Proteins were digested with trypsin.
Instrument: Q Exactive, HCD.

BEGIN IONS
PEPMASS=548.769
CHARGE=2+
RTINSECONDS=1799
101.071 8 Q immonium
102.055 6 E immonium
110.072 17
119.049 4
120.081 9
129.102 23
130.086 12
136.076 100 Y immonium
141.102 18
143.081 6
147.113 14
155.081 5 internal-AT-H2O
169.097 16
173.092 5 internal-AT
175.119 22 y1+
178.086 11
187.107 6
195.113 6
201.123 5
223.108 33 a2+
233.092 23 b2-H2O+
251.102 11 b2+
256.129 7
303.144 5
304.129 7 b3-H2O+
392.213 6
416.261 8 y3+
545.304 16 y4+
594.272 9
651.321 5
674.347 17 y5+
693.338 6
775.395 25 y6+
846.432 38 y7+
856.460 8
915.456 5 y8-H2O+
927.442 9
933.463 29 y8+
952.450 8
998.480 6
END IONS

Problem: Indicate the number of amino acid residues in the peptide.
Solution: Number of residues: 9.

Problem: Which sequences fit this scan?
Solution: YSATEEQLR
Chance of being right: 99%

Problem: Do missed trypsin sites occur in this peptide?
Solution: No, none.

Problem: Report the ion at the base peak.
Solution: The ion Y immonium accounts for m/z 136.076: the immonium ion of tyrosine.

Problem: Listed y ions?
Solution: y1, y3, y4, y5, y6, y7 and y8.